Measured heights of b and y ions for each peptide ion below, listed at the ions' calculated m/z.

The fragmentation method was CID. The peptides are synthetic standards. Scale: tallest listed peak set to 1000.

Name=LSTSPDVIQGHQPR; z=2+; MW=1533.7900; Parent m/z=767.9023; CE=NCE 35
Product m/z | relative abundance | assignment
:-: | :-: | :-:
272.17 | 229 | y2+
302.17 | 5 | b3+
389.20 | 36 | b4+
400.23 | 234 | y3+
418.23 | 15 | y7++
467.76 | 103 | y8++
486.26 | 12 | b5+
525.28 | 42 | y9++
537.29 | 174 | y4+
568.29 | 17 | b11++
573.80 | 1000 | y10++
594.31 | 621 | y5+
601.28 | 89 | b6+
617.32 | 526 | y11++
632.32 | 7 | b12++
667.84 | 549 | y12++
700.35 | 48 | b7+
711.36 | 427 | y13++
722.37 | 709 | y6+
813.44 | 33 | b8+
835.45 | 692 | y7+
934.52 | 341 | y8+
941.49 | 52 | b9+
998.52 | 16 | b10+
1049.55 | 124 | y9+
1135.57 | 226 | b11+
1146.60 | 849 | y10+
1233.63 | 82 | y11+
1263.63 | 312 | b12+
1334.68 | 35 | y12+
1360.69 | 14 | b13+
1421.71 | 4 | y13+

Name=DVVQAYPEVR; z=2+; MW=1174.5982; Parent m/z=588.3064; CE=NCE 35
Product m/z | relative abundance | assignment
:-: | :-: | :-:
175.12 | 20 | y1+
215.10 | 130 | b2+
274.19 | 47 | y2+
314.17 | 204 | b3+
332.18 | 6 | y5++
403.23 | 25 | y3+
431.72 | 218 | y7++
442.23 | 121 | b4+
481.26 | 701 | y8++
500.28 | 1000 | y4+
513.27 | 557 | b5+
530.79 | 23 | y9++
663.35 | 952 | y5+
676.33 | 599 | b6+
734.38 | 729 | y6+
773.38 | 17 | b7+
862.44 | 578 | y7+
902.43 | 20 | b8+
961.51 | 78 | y8+
1001.49 | 74 | b9+
1060.58 | 1 | y9+

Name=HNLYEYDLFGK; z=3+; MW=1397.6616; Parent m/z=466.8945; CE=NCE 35
Product m/z | relative abundance | assignment
:-: | :-: | :-:
147.11 | 60 | y1+
176.10 | 7 | y3++
183.10 | 35 | b3++
204.13 | 318 | y2+
252.11 | 41 | b2+
264.63 | 242 | b4++
290.16 | 78 | y5++
329.15 | 513 | b5++
351.20 | 344 | y3+
365.19 | 390 | b3+
371.69 | 1000 | y6++
410.68 | 464 | b6++
436.21 | 344 | y7++
517.75 | 59 | y8++
524.74 | 169 | b8++
528.26 | 462 | b4+
574.29 | 49 | y9++
579.31 | 606 | y5+
598.27 | 129 | b9++
626.79 | 185 | b10++
631.31 | 38 | y10++
657.30 | 845 | b5+
742.38 | 690 | y6+
820.36 | 91 | b6+
871.42 | 182 | y7+
935.39 | 76 | b7+
1034.48 | 1 | y8+
1048.47 | 31 | b8+

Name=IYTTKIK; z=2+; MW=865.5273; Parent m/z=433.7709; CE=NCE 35
Product m/z | relative abundance | assignment
:-: | :-: | :-:
147.11 | 48 | y1+
245.17 | 4 | y4++
260.20 | 25 | y2+
277.15 | 822 | b2+
295.70 | 11 | y5++
304.18 | 5 | b5++
377.23 | 57 | y6++
378.20 | 54 | b3+
388.29 | 34 | y3+
479.25 | 6 | b4+
489.34 | 74 | y4+
590.39 | 1000 | y5+
607.34 | 19 | b5+
720.43 | 256 | b6+
753.45 | 148 | y6+

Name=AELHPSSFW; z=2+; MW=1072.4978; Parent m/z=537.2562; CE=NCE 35
Product m/z | relative abundance | assignment
:-: | :-: | :-:
201.09 | 39 | b2+
205.10 | 391 | y1+
226.12 | 1 | b4++
274.64 | 1 | b5++
314.17 | 10 | b3+
318.16 | 36 | b6++
352.17 | 111 | y2+
361.68 | 2 | b7++
435.21 | 40 | b8++
437.22 | 4 | y7++
439.20 | 10 | y3+
451.23 | 218 | b4+
501.74 | 14 | y8++
526.23 | 8 | y4+
548.28 | 5 | b5+
623.28 | 235 | y5+
635.31 | 35 | b6+
722.35 | 117 | b7+
760.34 | 36 | y6+
869.42 | 1000 | b8+
873.43 | 97 | y7+
1002.47 | 2 | y8+

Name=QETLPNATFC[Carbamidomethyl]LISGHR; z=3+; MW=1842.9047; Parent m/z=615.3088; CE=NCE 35
Product m/z | relative abundance | assignment
:-: | :-: | :-:
175.12 | 8 | y1+
185.10 | 3 | y3++
228.62 | 1 | y4++
258.11 | 21 | b2+
285.16 | 7 | y5++
312.18 | 12 | y2+
341.70 | 16 | y6++
359.16 | 3 | b3+
369.20 | 58 | y3+
421.72 | 10 | y7++
456.23 | 80 | y4+
472.24 | 9 | b4+
495.25 | 19 | y8++
545.78 | 20 | y9++
569.29 | 59 | b5+
569.32 | 59 | y5+
581.30 | 29 | y10++
638.32 | 27 | y11++
682.40 | 30 | y6+
683.34 | 10 | b6+
686.84 | 1000 | y12++
743.39 | 79 | y13++
754.37 | 3 | b7+
793.91 | 219 | y14++
842.43 | 33 | y7+
855.42 | 1 | b8+
858.43 | 5 | y15++
989.50 | 17 | y8+
1002.49 | 6 | b9+
1090.55 | 4 | y9+
1275.60 | 2 | b11+
1275.63 | 2 | y11+